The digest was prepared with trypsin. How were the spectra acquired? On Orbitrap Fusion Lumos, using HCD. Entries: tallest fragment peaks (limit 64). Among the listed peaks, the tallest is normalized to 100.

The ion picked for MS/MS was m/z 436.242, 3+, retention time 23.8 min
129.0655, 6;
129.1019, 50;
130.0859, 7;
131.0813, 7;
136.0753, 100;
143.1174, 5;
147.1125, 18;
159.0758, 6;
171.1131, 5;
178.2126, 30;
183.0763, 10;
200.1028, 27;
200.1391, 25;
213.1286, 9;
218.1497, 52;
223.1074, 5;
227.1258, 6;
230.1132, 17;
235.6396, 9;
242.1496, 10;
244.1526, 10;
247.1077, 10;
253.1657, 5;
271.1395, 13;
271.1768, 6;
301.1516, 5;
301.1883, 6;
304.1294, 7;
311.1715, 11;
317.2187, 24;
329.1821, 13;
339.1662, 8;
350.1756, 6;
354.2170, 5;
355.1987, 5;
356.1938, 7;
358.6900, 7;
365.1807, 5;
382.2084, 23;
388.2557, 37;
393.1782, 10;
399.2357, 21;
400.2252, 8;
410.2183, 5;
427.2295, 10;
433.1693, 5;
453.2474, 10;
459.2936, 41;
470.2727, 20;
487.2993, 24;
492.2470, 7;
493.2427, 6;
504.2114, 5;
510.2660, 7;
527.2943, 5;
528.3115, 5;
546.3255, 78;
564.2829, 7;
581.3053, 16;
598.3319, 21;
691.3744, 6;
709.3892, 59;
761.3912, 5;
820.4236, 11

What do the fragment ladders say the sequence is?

The 3+ precursor ion, m/z 436.242, has neutral mass 1305.704 Da.

y series from the C-terminal end, starting value H2O + H+ (19.018):
y1 147.1125: +128.0947 = K
y2 218.1497: +71.0372 = A
y3 317.2187: +99.0690 = V
y4 388.2557: +71.0370 = A
y5 459.2936: +71.0379 = A
y6 546.3255: +87.0319 = S
y7 709.3892: +163.0637 = Y
Last y ion to whole peptide (MH+): 597.32 = a gap, not read here

b fragments, read from the N-terminus, starting with one proton (1.007):
b2 200.1391: +199.1318 = possibly A + K
b3 271.1768: +71.0377 = A
b4 399.2357: +128.0589 = Q
b5 470.2727: +71.0370 = A
b6 598.3319: +128.0592 = Q
b7 761.3912: +163.0593 = Y

These singly charged ions give only part of the sequence: [199.1318]AQAQYSAAVAK.

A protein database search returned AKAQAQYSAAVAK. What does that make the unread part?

- AK: calculated 199.132, observed 199.1318
Peptide mass: 1305.704 Da (calculated).

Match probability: 99%
Fragment annotation:
147.1125,y1 +K
218.1497,y2 +A
317.2187,y3 +V
388.2557,y4 +A
459.2936,y5 +A
546.3255,y6 +S
709.3892,y7 +Y
355.1987,y7²⁺
200.1391,b2 +AK
271.1768,b3 +A
399.2357,b4 +Q
470.2727,b5 +A
235.6396,b5²⁺
598.3319,b6 +Q
761.3912,b7 +Y
129.1019,y1-H2O
130.0859,y1-NH3
528.3115,y6-H2O
691.3744,y7-H2O
820.4236,y8-NH3
410.2183,y8-H2O²⁺
510.2660,y10-NH3²⁺
253.1657,b3-H2O
382.2084,b4-NH3
453.2474,b5-NH3
227.1258,b5-NH3²⁺
581.3053,b6-NH3
131.0813,internal-SA-CO
143.1174,internal-AV-CO
159.0758,internal-SA
171.1131,internal-AV
200.1028,internal-AQ
230.1132,internal-SAA
242.1496,internal-AAV
271.1395,internal-AQA
329.1821,internal-SAAV
393.1782,internal-YSAA
136.0753,immonium Y